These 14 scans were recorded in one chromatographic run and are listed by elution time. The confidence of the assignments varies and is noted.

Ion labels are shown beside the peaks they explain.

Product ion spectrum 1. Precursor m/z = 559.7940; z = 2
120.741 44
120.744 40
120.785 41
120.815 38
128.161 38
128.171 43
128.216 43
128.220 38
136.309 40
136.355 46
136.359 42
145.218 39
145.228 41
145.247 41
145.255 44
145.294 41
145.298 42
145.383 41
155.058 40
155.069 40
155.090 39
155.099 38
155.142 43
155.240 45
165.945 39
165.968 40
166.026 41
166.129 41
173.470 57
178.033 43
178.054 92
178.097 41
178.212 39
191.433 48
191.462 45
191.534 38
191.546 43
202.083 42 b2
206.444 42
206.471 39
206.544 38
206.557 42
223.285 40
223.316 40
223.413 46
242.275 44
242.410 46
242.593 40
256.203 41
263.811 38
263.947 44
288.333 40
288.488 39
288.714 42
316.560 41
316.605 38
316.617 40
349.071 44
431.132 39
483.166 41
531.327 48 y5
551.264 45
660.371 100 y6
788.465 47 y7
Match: SNEKEVVSAR
Confidence: 70%

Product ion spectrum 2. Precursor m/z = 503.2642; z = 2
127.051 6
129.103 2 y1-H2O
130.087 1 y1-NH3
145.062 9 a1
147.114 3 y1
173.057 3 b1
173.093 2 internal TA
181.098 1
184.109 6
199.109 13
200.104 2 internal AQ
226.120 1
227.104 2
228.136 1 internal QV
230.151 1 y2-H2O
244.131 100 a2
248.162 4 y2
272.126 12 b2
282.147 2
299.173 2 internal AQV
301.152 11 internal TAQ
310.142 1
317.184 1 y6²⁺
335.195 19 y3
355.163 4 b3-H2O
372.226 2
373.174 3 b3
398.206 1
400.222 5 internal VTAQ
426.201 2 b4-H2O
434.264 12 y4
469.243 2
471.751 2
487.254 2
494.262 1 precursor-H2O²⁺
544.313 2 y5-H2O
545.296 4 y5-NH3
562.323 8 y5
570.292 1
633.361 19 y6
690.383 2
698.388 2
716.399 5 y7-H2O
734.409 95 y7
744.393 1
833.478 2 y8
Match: (cam)-DVTAQVSTK
Confidence: 80%
Lower-ranked matches: D(cam)VTAQVSTK, 5%

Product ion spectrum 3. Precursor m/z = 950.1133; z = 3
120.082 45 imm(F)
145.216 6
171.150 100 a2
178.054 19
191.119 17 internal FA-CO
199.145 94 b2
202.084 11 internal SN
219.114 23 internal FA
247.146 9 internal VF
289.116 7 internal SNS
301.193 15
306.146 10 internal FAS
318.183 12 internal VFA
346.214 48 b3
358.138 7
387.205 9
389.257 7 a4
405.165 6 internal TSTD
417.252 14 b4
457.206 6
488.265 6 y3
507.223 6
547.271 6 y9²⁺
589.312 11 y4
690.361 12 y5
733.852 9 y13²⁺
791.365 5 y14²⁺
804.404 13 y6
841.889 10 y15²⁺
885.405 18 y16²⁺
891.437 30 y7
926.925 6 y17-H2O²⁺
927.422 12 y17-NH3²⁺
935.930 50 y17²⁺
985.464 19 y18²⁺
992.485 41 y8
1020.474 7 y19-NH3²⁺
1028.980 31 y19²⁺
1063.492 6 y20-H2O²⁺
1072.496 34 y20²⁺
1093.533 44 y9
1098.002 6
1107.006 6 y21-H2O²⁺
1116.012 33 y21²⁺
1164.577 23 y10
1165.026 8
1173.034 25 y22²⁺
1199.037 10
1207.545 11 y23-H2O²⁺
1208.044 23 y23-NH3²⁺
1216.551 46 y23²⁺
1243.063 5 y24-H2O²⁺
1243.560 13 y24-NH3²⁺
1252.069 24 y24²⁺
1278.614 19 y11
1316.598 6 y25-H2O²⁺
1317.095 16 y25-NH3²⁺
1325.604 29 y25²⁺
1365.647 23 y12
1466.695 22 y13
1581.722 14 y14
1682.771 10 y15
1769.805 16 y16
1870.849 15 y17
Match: VVFASNSSSVTSTDTSNATTSNTTH(cam)FK
Confidence: 75%

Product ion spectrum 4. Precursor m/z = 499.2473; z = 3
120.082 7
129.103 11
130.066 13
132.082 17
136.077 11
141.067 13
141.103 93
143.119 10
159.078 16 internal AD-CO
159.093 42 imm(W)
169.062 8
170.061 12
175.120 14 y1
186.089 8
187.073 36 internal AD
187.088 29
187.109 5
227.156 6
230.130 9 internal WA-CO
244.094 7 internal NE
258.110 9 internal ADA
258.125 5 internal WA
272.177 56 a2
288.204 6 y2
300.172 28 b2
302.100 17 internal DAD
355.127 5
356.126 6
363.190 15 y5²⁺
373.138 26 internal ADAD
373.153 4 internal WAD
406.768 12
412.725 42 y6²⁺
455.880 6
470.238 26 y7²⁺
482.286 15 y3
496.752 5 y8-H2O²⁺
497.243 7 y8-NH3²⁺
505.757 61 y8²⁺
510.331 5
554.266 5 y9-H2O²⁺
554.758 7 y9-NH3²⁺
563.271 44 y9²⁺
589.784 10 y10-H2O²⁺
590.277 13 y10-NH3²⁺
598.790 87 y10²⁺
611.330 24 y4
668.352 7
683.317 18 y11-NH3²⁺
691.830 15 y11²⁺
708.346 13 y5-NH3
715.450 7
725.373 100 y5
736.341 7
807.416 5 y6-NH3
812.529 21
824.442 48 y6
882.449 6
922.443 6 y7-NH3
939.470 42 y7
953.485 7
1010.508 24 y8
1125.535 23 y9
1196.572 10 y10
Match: LWADADVNEH(cam)LR
Confidence: 75%

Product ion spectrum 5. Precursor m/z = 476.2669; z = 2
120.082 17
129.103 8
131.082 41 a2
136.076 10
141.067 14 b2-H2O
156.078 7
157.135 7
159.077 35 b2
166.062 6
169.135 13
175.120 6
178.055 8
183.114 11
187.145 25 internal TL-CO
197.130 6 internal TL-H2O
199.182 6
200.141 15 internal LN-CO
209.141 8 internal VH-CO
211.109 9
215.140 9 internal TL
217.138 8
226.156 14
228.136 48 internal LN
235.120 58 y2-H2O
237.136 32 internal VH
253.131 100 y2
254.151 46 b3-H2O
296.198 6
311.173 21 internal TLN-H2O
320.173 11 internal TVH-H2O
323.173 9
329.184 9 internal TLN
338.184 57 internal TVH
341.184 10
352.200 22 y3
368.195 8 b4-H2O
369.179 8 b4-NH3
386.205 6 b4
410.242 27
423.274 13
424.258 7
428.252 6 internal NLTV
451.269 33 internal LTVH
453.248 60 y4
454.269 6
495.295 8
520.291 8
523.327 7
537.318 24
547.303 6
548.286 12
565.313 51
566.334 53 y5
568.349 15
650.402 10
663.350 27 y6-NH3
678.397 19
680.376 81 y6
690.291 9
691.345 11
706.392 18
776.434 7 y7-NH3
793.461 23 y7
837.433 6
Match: GTLNLTVHP
Confidence: 99%

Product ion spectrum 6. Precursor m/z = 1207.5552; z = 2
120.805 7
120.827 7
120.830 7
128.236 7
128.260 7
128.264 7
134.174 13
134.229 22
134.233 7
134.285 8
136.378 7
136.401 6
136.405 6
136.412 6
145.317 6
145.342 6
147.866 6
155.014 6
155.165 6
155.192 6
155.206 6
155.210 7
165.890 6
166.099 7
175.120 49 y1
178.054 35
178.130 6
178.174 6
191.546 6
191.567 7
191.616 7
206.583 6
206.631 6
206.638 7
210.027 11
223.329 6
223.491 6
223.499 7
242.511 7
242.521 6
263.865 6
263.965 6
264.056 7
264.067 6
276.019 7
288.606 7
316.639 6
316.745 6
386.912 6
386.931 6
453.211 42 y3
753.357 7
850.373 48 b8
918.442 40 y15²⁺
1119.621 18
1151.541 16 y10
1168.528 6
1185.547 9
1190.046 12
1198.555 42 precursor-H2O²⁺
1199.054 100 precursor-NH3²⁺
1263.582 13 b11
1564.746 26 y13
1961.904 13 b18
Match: ATGSFDRDHYLPQLGTSDYDR
Confidence: 80%

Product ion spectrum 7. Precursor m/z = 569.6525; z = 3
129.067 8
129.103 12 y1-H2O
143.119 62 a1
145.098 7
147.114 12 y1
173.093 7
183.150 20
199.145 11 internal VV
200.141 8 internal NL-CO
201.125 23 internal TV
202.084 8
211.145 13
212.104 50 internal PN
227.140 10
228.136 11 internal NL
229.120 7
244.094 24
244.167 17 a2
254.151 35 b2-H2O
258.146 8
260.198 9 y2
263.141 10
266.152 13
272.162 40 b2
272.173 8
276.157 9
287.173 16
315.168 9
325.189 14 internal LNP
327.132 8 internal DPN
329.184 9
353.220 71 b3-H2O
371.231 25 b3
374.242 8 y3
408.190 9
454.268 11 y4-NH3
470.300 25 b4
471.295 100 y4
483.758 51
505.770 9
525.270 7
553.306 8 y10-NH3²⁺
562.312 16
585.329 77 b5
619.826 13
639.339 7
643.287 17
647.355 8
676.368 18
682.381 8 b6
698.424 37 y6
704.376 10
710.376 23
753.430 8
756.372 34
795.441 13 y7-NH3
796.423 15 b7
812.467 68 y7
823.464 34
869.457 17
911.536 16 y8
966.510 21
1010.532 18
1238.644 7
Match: (cam)-ITVVDPNVNLNPNLK
Confidence: 75%

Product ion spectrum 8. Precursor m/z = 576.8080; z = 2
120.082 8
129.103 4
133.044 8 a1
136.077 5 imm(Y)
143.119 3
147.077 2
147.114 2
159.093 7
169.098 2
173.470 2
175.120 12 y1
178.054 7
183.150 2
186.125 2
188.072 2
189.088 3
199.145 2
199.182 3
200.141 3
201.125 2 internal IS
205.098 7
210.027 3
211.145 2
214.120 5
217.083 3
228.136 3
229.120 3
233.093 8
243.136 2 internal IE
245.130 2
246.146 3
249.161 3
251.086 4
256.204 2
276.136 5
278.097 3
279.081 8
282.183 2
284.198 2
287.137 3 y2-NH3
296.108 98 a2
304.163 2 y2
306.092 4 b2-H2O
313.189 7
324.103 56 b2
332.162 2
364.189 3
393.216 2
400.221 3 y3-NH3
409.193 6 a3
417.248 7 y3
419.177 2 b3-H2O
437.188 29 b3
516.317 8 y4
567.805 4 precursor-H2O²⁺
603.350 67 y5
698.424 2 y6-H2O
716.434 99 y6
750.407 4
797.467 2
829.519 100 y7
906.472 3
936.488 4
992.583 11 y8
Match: C(cam)YIISVIER
Confidence: 99%

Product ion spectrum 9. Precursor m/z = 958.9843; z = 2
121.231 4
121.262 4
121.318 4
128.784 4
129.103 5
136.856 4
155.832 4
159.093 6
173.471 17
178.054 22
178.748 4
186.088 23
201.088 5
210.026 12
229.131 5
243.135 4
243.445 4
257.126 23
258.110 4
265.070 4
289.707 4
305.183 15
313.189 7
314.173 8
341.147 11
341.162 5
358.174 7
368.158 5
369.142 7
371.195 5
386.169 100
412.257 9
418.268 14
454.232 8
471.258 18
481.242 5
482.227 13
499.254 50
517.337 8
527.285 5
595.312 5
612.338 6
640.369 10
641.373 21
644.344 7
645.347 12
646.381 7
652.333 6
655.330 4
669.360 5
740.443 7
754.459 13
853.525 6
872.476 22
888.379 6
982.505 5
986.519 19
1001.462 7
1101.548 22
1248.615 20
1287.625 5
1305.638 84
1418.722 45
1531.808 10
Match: no confident match

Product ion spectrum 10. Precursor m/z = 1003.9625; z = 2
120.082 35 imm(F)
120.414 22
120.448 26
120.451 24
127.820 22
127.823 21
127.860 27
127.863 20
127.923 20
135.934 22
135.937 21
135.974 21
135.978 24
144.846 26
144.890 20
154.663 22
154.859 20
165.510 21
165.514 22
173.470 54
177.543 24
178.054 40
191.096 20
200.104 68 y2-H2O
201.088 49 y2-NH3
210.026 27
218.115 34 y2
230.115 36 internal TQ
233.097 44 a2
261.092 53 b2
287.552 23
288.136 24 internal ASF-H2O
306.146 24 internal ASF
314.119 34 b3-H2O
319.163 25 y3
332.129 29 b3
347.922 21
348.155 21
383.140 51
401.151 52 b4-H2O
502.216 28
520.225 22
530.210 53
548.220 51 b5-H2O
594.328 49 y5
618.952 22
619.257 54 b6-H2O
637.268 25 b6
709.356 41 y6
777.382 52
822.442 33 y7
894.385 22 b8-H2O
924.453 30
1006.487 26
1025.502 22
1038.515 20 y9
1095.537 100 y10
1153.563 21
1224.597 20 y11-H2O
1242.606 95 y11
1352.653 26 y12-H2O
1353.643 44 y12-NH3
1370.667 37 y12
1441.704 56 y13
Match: EMASFAQFGSELDKFTQA
Confidence: 99%

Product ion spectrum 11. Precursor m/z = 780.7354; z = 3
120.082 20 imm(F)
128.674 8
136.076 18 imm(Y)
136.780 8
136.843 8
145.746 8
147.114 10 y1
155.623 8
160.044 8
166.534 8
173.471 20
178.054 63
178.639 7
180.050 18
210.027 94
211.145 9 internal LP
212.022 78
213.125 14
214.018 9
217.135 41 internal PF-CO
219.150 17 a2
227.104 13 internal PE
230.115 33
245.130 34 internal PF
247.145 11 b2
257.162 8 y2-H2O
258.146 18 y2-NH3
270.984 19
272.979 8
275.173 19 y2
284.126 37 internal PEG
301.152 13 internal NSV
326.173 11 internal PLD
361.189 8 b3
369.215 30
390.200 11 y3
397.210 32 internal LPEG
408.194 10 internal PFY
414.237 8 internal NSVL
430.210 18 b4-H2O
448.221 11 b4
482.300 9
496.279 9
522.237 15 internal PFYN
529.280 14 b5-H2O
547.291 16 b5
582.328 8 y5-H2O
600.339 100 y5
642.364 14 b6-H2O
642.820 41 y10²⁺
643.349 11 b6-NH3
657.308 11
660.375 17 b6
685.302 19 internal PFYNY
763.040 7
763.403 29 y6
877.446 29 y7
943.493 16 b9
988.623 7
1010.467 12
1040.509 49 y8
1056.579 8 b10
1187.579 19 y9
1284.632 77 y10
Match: VFNSVLPEGIPFYNYPLDQK
Confidence: 99%

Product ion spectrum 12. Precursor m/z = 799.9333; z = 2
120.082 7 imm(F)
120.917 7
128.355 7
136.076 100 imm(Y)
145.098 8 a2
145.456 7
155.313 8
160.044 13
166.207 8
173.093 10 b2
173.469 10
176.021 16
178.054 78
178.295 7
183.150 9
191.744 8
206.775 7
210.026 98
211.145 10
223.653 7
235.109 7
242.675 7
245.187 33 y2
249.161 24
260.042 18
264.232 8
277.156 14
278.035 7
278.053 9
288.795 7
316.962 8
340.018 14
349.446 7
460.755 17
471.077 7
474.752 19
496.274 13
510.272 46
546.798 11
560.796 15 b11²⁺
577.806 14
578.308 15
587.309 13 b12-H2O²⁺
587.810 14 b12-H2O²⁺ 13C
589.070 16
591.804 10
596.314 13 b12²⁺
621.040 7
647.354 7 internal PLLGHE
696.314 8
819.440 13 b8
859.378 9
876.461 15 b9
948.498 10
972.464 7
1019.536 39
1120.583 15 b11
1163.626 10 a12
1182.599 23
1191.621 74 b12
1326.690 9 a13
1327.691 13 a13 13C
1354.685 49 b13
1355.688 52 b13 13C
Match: ATPLLGHEGPFAYIL
Confidence: 70%

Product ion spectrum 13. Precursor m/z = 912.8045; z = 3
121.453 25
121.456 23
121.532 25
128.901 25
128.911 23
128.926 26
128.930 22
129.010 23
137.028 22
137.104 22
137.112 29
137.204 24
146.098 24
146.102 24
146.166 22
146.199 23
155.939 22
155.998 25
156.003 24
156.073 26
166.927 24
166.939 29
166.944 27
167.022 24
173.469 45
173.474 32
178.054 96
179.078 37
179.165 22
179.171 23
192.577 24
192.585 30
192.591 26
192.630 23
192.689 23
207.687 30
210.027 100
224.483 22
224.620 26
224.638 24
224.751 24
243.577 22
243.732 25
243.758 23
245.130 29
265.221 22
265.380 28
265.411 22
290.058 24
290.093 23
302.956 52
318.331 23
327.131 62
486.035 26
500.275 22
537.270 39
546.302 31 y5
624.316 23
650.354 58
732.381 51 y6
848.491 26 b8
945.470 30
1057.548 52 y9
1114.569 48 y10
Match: VVPNDPIIPFISGDGTGPDIWNASVR
Confidence: 60%

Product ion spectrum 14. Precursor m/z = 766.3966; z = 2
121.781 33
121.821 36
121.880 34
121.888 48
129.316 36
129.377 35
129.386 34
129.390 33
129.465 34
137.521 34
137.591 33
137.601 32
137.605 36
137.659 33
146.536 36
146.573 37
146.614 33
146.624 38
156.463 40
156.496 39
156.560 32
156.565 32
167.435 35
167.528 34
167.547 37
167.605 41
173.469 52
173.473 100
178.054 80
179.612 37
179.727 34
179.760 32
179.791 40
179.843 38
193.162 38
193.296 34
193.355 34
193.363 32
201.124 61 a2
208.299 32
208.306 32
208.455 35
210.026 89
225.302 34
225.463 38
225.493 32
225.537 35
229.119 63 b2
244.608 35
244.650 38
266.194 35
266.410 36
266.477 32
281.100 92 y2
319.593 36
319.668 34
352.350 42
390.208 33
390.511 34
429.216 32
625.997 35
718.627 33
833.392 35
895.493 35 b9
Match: DIVNPGSVILSGVMM
Confidence: 40%

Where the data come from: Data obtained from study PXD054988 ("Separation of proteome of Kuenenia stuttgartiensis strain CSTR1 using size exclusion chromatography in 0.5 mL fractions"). Sample: Candidatus Kuenenia stuttgartensis. Cell extract of the anammox bacterium Kuenenia stuttgartiensis strain CSTR1 was separated by size exclusion chromatography into 0.5 mL fractions. Each fraction and the crude extract were analysed by shotgun proteomics to map protein elution profiles. Sample details: run type: fraction series; strain: CSTR1; material: cell extract; extract: size exclusion fraction F3 (0.5 mL); fraction: F3. The protease here was trypsin. Peptides were fragmented with HCD and the spectra were recorded on Orbitrap Fusion.